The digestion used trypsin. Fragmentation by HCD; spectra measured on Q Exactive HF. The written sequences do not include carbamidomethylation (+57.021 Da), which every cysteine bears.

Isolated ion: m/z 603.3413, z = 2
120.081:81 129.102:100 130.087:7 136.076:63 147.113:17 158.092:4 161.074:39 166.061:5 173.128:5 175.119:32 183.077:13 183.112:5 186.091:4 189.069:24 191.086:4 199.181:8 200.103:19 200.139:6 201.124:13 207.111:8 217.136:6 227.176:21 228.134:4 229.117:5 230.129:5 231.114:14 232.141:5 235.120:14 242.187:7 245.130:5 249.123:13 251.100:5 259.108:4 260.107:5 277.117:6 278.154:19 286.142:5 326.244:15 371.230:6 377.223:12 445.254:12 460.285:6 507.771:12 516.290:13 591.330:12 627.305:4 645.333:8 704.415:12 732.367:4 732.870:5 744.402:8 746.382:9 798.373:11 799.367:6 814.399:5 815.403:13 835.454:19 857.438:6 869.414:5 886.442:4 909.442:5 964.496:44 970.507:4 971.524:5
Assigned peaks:
y1	175.119
y4	460.285
y5	591.330
y6	704.415
y7	835.454
y8	964.496
b2	242.187
b3	371.230
b9(2+)	516.290
y1-NH3	158.092
b9-NH3(2+)	507.771
Top candidate: LKEMLMAITR
Certainty: 99%
Calculated monoisotopic mass: 1204.6672 Da
Mass error: +0.7 ppm
Explained intensity: 19%
Cleavages seen: 6 of 9
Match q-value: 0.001
Neutral mass: 1204.668 Da